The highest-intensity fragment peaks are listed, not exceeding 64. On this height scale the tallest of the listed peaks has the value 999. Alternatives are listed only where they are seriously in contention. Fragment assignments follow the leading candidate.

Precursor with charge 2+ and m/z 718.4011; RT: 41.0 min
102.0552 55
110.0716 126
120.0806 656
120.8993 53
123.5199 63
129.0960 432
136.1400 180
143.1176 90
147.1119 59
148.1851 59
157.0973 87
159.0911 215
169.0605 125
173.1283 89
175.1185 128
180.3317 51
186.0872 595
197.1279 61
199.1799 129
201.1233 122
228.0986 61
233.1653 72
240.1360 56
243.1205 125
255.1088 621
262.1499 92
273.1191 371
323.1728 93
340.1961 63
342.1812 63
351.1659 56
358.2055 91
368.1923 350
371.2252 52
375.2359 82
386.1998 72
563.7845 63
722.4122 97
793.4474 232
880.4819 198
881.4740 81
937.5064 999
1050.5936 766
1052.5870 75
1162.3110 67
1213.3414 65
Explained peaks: imm(F) at 120.0806, b2-NH3 at 169.0605, int. SI-CO at 173.1283, y1 at 175.1185, b2 at 186.0872, int. SI at 201.1233, b3-H2O at 255.1088, y2 at 262.1499, b3 at 273.1191, y3-NH3 at 358.2055, b4-H2O at 368.1923, int. SILG at 371.2252, y3 at 375.2359, b4 at 386.1998, y6 at 722.4122, y7 at 793.4474, y8 at 880.4819, y9 at 937.5064, y10 at 1050.5936
Best hit: GQSILGSAFSLLSR
Est. probability: 0.99
Mods: none
Formula: C63H106N18O20
Theoretical neutral mass: 1434.7831 Da
Precursor error: +3.2 ppm
Intensity explained: 69%
Cleavages seen: 10 of 13
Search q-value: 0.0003
Stretches of unproven order: G1-Q2, F9-L11

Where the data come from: The biological source of the sample is Musa AAB Group. Conditions of this sample: material: fruit pulp; extract: phenol extraction, ammonium acetate precipitation, tryptic digest. Peptides were generated by digestion with trypsin. Acquisition instrument: Q Exactive.